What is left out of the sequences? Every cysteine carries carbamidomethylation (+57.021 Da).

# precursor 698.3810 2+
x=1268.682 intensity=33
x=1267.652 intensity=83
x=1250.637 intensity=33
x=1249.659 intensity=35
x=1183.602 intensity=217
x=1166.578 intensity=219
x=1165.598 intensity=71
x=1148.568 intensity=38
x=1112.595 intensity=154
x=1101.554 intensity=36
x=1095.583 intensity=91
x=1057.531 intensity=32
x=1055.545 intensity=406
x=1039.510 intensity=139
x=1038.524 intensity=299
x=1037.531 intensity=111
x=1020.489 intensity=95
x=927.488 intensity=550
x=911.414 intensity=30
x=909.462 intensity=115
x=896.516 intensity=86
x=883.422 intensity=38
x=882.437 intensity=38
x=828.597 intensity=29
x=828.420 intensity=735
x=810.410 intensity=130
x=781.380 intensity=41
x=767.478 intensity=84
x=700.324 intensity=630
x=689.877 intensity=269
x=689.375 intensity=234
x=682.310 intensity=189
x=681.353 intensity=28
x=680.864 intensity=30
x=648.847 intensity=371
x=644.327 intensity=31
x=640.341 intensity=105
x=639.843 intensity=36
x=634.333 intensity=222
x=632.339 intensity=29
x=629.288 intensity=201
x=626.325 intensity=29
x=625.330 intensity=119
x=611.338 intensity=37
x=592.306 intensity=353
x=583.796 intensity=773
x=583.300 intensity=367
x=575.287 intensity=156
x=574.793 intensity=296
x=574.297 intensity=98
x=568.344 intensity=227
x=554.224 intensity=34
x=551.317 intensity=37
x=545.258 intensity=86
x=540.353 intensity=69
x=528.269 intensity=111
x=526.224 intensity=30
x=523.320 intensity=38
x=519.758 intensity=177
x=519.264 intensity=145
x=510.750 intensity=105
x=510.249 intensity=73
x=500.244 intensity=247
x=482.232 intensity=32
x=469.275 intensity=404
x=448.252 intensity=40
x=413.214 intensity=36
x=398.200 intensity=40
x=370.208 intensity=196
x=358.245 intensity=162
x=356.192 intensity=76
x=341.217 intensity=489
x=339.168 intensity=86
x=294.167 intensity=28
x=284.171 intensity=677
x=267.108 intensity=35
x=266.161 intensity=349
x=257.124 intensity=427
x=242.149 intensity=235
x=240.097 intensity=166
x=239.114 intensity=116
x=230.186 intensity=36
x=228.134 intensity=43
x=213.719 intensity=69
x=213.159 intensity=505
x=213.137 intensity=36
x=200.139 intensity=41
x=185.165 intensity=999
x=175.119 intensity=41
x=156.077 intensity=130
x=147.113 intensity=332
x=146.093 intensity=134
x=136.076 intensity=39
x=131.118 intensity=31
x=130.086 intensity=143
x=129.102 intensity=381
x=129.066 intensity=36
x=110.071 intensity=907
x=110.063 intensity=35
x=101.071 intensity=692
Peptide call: VLQQVKAESEHK
P(correct): 99%
PTMs: none | Molecular formula: C60H102N18O20 | Calculated monoisotopic mass: 1394.7518 Da | Precursor mass error: -3.1 ppm | Source protein: Myosin-10 (Myh10, Q61879) | Residues: 1242-1253
Peak annotations:
- 101.071: imm Q
- 110.071: imm H
- 129.102: y1-H2O
- 130.086: y1-NH3
- 147.113: y1
- 185.165: a2
- 200.139: internal KA
- 213.159: b2
- 228.134: internal QV
- 239.114: internal EH-CO
- 242.149: internal LQ
- 257.124: internal QQ
- 266.161: y2-H2O
- 267.108: internal EH
- 284.171: y2
- 341.217: b3
- 356.192: internal QQV
- 370.208: internal LQQ
- 413.214: y3
- 469.275: b4
- 482.232: y4-H2O
- 500.244: y4
- 519.758: y9-NH3++
- 540.353: a5
- 551.317: b5-NH3
- 568.344: b5
- 583.300: y10-H2O++
- 583.796: y10-NH3++
- 592.306: y10++
- 625.330: b11++
- 629.288: y5
- 639.843: y11-H2O++
- 640.341: y11-NH3++
- 648.847: y11++
- 682.310: y6-H2O
- 689.375: prec-H2O++
- 689.877: prec-H2O++ isotope
- 700.324: y6
- 767.478: b7
- 810.410: y7-H2O
- 828.420: y7
- 896.516: b8
- 927.488: y8
- 1037.531: y9-H2O
- 1038.524: y9-NH3
- 1055.545: y9
- 1112.595: b10
- 1165.598: y10-H2O
- 1166.578: y10-NH3
- 1183.602: y10
- 1249.659: b11

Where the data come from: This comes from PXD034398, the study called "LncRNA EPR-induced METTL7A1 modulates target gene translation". The specimen is from Mus musculus. Proteins were digested with trypsin. Acquisition was done on Q Exactive.